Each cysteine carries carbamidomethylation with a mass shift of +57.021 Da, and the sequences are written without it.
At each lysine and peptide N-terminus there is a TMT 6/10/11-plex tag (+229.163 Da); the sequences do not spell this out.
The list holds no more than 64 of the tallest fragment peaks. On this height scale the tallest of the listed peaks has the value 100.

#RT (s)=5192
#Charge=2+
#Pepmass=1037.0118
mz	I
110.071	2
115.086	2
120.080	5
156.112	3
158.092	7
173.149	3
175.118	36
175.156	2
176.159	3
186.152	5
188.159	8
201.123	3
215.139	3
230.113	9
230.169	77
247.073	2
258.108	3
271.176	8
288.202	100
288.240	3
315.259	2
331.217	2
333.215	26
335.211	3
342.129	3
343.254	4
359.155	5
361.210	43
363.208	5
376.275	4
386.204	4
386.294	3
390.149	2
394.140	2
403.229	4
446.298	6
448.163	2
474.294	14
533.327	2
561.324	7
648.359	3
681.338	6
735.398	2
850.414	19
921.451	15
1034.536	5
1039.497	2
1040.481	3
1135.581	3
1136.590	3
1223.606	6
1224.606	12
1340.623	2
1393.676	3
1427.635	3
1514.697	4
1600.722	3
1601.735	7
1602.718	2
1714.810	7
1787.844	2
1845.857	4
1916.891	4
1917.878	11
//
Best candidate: MLSSSDAITQEFMDLR (50%) / MISSSDAITQEFMDLR (50%)
The sequence fits with Ile and with Leu.
Fragment assignments under the best match: 120.080 is immonium F, 158.092 is y1-NH3, 175.118 is y1, 201.123 is internal-LS, 215.139 is internal-IT, 230.113 is internal-TQ, 230.169 is intact tag, 247.073 is internal-MD, 258.108 is internal-QE, 271.176 is y2-NH3, 288.202 is y2, 333.215 is a1, 359.155 is internal-TQE, 361.210 is b1, 386.204 is y3-NH3, 394.140 is internal-FMD, 403.229 is y3, 446.298 is a2, 474.294 is b2, 533.327 is a3, 561.324 is b3, 648.359 is b4, 681.338 is y5, 735.398 is b5, 850.414 is b6, 921.451 is b7, 1034.536 is b8, 1039.497 is y8, 1135.581 is b9, 1136.590 is b9 isotope, 1223.606 is y10

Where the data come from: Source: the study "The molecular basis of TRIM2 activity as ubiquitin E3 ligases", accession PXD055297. Species listed for the study: Homo sapiens and Mus musculus. Recorded for this sample: method: TMT isobaric labelling, high pH reversed-phase fractionation, nanoLC-MS/MS DDA; fraction: fraction 11. The peptides result from digestion with trypsin. Fragmentation method: HCD.